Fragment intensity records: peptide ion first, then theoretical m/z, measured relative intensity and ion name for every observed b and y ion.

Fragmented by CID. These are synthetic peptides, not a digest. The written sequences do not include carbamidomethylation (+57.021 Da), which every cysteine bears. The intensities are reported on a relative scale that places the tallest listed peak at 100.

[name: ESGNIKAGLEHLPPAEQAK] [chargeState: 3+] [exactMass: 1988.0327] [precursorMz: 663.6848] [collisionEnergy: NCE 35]
m/z  I  label
217.082  1  b2
218.150  1  y2
238.129  1  y4(2+)
274.103  1  b3
322.174  2  y6(2+)
346.208  1  y3
370.701  18  y7(2+)
379.196  1  b8(2+)
388.146  1  b4
427.243  1  y8(2+)
435.738  1  b9(2+)
475.251  1  y4
495.772  4  y9(2+)
500.259  1  b10(2+)
501.230  2  b5
546.288  3  y5
560.293  11  y10(2+)
568.788  25  b11(2+)
616.835  13  y11(2+)
625.330  42  b12(2+)
629.325  1  b6
643.341  7  y6
645.346  4  y12(2+)
680.865  2  y13(2+)
700.362  1  b7
722.383  3  b14(2+)
740.394  100  y7
744.912  4  y14(2+)
757.384  1  b8
801.454  2  y15(2+)
822.423  2  b16(2+)
853.478  7  y8
858.476  1  y16(2+)
870.468  1  b9
886.986  3  y17(2+)
921.971  4  b18(2+)
930.502  1  y18(2+)
990.537  1  y9
999.511  4  b10
1119.579  1  y10
1136.569  1  b11
1232.663  1  y11
1249.654  4  b12
1346.706  1  b13
$$$$

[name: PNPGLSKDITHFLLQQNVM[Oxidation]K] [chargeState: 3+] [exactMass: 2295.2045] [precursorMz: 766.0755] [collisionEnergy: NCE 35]
m/z  I  label
254.133  1  y4(2+)
294.148  2  y2
309.156  1  b3
366.177  1  b4
382.192  1  y6(2+)
393.217  2  y3
405.211  1  b8(2+)
438.734  1  y7(2+)
479.261  3  b5
495.276  1  y8(2+)
507.260  5  y4
512.277  1  b10(2+)
566.293  1  b6
568.810  3  y9(2+)
580.807  5  b11(2+)
635.318  9  y5
637.340  7  y10(2+)
654.341  13  b12(2+)
694.388  3  b7
710.883  16  b13(2+)
801.919  5  y13(2+)
809.415  4  b8
831.454  9  b15(2+)
865.967  2  y14(2+)
876.461  12  y7
895.483  4  b16(2+)
909.483  10  y15(2+)
922.499  1  b9
952.505  8  b17(2+)
989.545  10  y8
994.535  4  y17(2+)
1023.547  3  b10
1043.062  100  y18(2+)
1075.557  10  b19(2+)
1100.083  1  y19(2+)
1136.613  5  y9
1160.606  2  b11
1273.672  2  y10
1307.674  1  b12
1374.720  2  y11
1420.758  1  b13
1602.831  1  y13
$$$$

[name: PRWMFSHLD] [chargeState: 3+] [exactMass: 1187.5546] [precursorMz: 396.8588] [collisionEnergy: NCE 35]
m/z  I  label
127.584  1  b2(2+)
134.045  3  y1
192.598  1  y3(2+)
220.624  3  b3(2+)
236.114  1  y4(2+)
247.129  15  y2
254.161  12  b2
286.144  8  b4(2+)
309.648  15  y5(2+)
359.678  8  b5(2+)
375.168  6  y6(2+)
384.188  8  y3
403.194  1  b6(2+)
440.240  8  b3
468.208  6  y7(2+)
471.220  100  y4
471.724  100  b7(2+)
528.266  17  b8(2+)
546.258  15  y8(2+)
571.281  24  b4
618.288  48  y5
718.349  3  b5
749.329  2  y6
805.381  6  b6
935.408  1  y7
942.440  1  b7
$$$$

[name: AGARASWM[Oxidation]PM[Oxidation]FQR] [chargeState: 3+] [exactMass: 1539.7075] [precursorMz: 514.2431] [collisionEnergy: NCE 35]
m/z  I  label
175.119  1  y1
200.103  1  b3
214.124  1  b5(2+)
257.640  1  b6(2+)
299.144  1  y4(2+)
303.178  1  y2
347.671  64  y5(2+)
350.680  3  b7(2+)
356.204  3  b4
421.188  8  y6(2+)
424.198  61  b8(2+)
427.241  2  b5
450.246  6  y3
472.724  2  b9(2+)
546.242  5  b10(2+)
557.744  1  y8(2+)
593.263  1  y9(2+)
597.281  2  y4
619.776  2  b11(2+)
671.313  1  y10(2+)
683.805  5  b12(2+)
694.334  100  y5
700.353  9  b7
706.832  3  y11(2+)
735.342  2  y12(2+)
841.370  2  y6
847.388  23  b8
944.441  1  b9
1027.449  1  y7
1114.481  1  y8
$$$$

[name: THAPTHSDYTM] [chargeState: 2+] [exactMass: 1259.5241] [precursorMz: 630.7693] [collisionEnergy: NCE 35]
m/z  I  label
239.114  38  b2
251.106  15  y2
310.151  33  b3
323.159  1  b6(2+)
366.675  2  b7(2+)
377.147  1  y6(2+)
407.204  1  b4
414.169  4  y3
424.188  11  b8(2+)
476.197  1  y8(2+)
505.720  53  b9(2+)
508.251  4  b5
529.196  5  y4
556.244  100  b10(2+)
580.245  16  y10(2+)
616.228  4  y5
645.310  11  b6
732.342  7  b7
753.287  6  y6
847.369  15  b8
854.335  3  y7
951.388  48  y8
1010.433  29  b9
1022.425  65  y9
1111.480  5  b10
1159.484  1  y10
$$$$

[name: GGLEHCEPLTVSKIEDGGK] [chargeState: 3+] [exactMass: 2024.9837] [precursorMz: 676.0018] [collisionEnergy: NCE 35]
m/z  I  label
204.134  1  y2
228.134  3  b3
253.116  1  y5(2+)
261.156  30  y3
309.658  1  y6(2+)
357.177  2  b4
373.706  3  y7(2+)
376.183  10  y4
392.158  1  b7(2+)
417.222  11  y8(2+)
440.685  10  b8(2+)
466.756  11  y9(2+)
494.236  12  b5
497.227  9  b9(2+)
505.225  11  y5
517.280  15  y10(2+)
547.750  11  b10(2+)
597.285  4  b11(2+)
618.309  48  y6
622.348  26  y12(2+)
640.801  8  b12(2+)
654.266  12  b6
686.870  4  y13(2+)
704.848  2  b13(2+)
746.404  16  y7
761.390  10  b14(2+)
766.885  38  y14(2+)
783.309  33  b7
825.911  16  b15(2+)
833.436  47  y8
835.414  54  y15(2+)
880.362  4  b8
883.425  100  b16(2+)
899.936  5  y16(2+)
932.505  18  y9
940.446  7  b18(2+)
984.988  2  y18(2+)
993.446  17  b9
1033.552  19  y10
1094.494  10  b10
1146.636  1  y11
1193.562  15  b11
1243.689  4  y12
1280.594  6  b12
1372.732  1  y13
1408.689  1  b13
1532.762  1  y14
$$$$

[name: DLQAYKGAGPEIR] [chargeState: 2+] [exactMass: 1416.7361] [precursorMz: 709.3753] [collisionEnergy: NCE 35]
m/z  I  label
229.118  4  b2
288.203  29  y2
350.193  4  y7(2+)
357.177  17  b3
360.190  1  b6(2+)
388.701  1  b7(2+)
414.240  4  y8(2+)
417.246  1  y3
424.219  1  b8(2+)
428.214  32  b4
495.772  4  y9(2+)
501.256  1  b10(2+)
514.298  10  y4
531.291  8  y10(2+)
565.777  1  b11(2+)
571.320  36  y5
591.277  16  b5
595.320  21  y11(2+)
622.320  1  b12(2+)
642.357  20  y6
651.862  74  y12(2+)
699.378  100  y7
719.372  1  b6
776.394  7  b7
827.473  74  y8
847.431  13  b8
904.452  4  b9
990.537  51  y9
1001.505  1  b10
1061.574  38  y10
1130.548  19  b11
1189.632  4  y11
1243.632  4  b12
$$$$

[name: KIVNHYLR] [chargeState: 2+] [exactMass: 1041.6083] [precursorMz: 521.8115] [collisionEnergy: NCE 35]
m/z  I  label
175.119  13  y1
228.152  2  b4(2+)
242.186  7  b2
288.203  8  y2
341.255  7  b3
351.688  9  y5(2+)
378.214  5  b6(2+)
401.222  24  y6(2+)
434.756  6  b7(2+)
451.266  23  y3
455.298  14  b4
457.764  100  y7(2+)
588.325  26  y4
592.357  13  b5
702.368  46  y5
755.420  5  b6
801.437  94  y6
868.504  18  b7
914.521  41  y7
$$$$

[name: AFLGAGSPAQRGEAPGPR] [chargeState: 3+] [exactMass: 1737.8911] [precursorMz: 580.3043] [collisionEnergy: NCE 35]
m/z  I  label
175.119  1  y1
219.113  9  b2
249.145  1  y5(2+)
272.172  1  y2
329.193  1  y3
332.197  6  b3
389.218  3  b4
420.228  1  y8(2+)
426.246  2  y4
460.255  12  b5
484.257  1  y9(2+)
497.283  1  y5
517.277  2  b6
519.776  1  y10(2+)
528.783  1  b11(2+)
568.302  17  y11(2+)
604.309  2  b7
611.818  11  y12(2+)
621.815  2  b13(2+)
626.326  1  y6
640.329  65  y13(2+)
657.333  3  b14(2+)
675.847  13  y14(2+)
683.347  1  y7
701.362  1  b8
704.358  100  y15(2+)
734.371  1  b16(2+)
760.900  51  y16(2+)
772.399  1  b9
782.897  1  b17(2+)
900.457  1  b10
967.507  1  y9
1038.544  1  y10
1056.558  1  b11
1113.580  1  b12
1242.623  1  b13
1313.660  1  b14
$$$$

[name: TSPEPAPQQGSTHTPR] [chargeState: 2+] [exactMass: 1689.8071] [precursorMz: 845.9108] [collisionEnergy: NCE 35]
m/z  I  label
272.172  3  y2
373.219  3  y3
415.182  1  b4
442.223  1  y8(2+)
506.252  1  y9(2+)
510.278  2  y4
512.235  1  b5
554.778  16  y10(2+)
583.272  4  b6
590.297  1  y11(2+)
611.326  2  y5
638.823  72  y12(2+)
680.325  1  b7
698.358  2  y6
703.345  1  y13(2+)
710.329  1  b14(2+)
751.871  100  y14(2+)
755.379  6  y7
758.855  1  b15(2+)
795.387  2  y15(2+)
808.384  2  b8
883.438  4  y8
936.442  2  b9
993.464  1  b10
1011.497  1  y9
1080.496  1  b11
1108.549  29  y10
1179.587  7  y11
1181.543  1  b12
1276.639  17  y12
1318.602  3  b13
1405.682  1  y13
1419.650  4  b14
1502.735  1  y14
1516.703  1  b15
$$$$

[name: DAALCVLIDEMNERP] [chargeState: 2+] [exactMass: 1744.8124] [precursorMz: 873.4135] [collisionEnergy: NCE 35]
m/z  I  label
258.108  1  b3
272.172  3  y2
371.193  2  b4
401.214  2  y3
515.257  11  y4
531.223  4  b5
630.292  7  b6
646.298  6  y5
688.321  1  y11(2+)
743.376  15  b7
744.863  3  y12(2+)
775.340  16  y6
780.381  2  y13(2+)
815.882  100  b14(2+)
815.900  100  y14(2+)
856.460  27  b8
890.367  24  y7
971.487  6  b9
1003.451  14  y8
1100.529  11  b10
1116.535  12  y9
1215.604  5  y10
1231.570  17  b11
1345.613  6  b12
1375.634  5  y11
1474.655  12  b13
1488.719  1  y12
1559.756  1  y13
1630.756  4  b14
1630.793  4  y14
$$$$

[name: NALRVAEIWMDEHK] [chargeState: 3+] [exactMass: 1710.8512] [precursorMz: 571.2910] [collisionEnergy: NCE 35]
m/z  I  label
186.087  3  b2
207.111  2  y3(2+)
228.140  1  b4(2+)
264.624  1  y4(2+)
277.674  1  b5(2+)
284.172  7  y2
299.171  4  b3
313.193  2  b6(2+)
330.145  10  y5(2+)
377.714  10  b7(2+)
413.214  10  y3
423.184  40  y6(2+)
434.256  6  b8(2+)
455.272  4  b4
479.726  29  y7(2+)
527.296  21  b9(2+)
528.241  51  y4
544.247  10  y8(2+)
554.341  23  b5
592.816  7  b10(2+)
625.378  11  b6
629.300  2  y10(2+)
650.329  3  b11(2+)
659.282  100  y5
707.351  6  y11(2+)
714.851  3  b12(2+)
754.421  87  b7
763.893  64  y12(2+)
783.380  19  b13(2+)
799.411  13  y13(2+)
845.361  71  y6
867.505  78  b8
958.445  8  y7
1053.584  12  b9
1087.488  2  y8
1158.525  1  y9
1184.625  1  b10
1257.593  1  y10
1299.651  1  b11
1413.694  1  y11
1428.694  1  b12
$$$$

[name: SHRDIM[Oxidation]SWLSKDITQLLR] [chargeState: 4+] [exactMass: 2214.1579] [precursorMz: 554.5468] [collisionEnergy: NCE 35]
m/z  I  label
166.080  1  b4(3+)
175.119  4  y1
191.103  2  b3(2+)
201.147  7  y3(2+)
225.098  10  b2
248.617  7  b4(2+)
252.787  1  b6(3+)
265.176  1  y4(2+)
288.203  11  y2
305.159  11  b5(2+)
315.700  5  y5(2+)
329.538  2  y8(3+)
358.549  2  y9(3+)
372.242  2  y6(2+)
378.677  59  b6(2+)
381.199  2  b3
381.519  1  b9(3+)
396.243  2  y10(3+)
401.287  28  y3
410.529  1  b10(3+)
422.193  15  b7(2+)
429.756  1  y7(2+)
453.228  9  b11(3+)
458.270  5  y11(3+)
487.280  3  y12(3+)
493.803  9  y8(2+)
496.226  17  b4
515.232  59  b8(2+)
529.265  72  b13(3+)
529.346  72  y4
536.292  31  y13(3+)
537.319  79  y9(2+)
562.947  12  b14(3+)
571.774  17  b9(2+)
573.987  4  y14(3+)
593.861  100  y10(2+)
605.633  4  b15(3+)
609.310  15  b5
612.329  2  y15(3+)
615.290  13  b10(2+)
630.393  52  y5
643.328  5  b16(3+)
664.363  18  y16(3+)
679.338  7  b11(2+)
681.023  1  b17(3+)
686.901  28  y11(2+)
710.049  9  y17(3+)
730.417  99  y12(2+)
736.851  22  b12(2+)
743.477  16  y6
756.346  8  b6
793.393  12  b13(2+)
803.935  13  y13(2+)
843.378  8  b7
843.917  8  b14(2+)
858.504  25  y7
860.477  4  y14(2+)
907.946  9  b15(2+)
917.990  1  y15(2+)
964.488  3  b16(2+)
986.599  2  y8
1029.457  4  b8
1073.631  3  y9
1142.541  2  b9
1186.715  1  y10
1229.573  1  b10
$$$$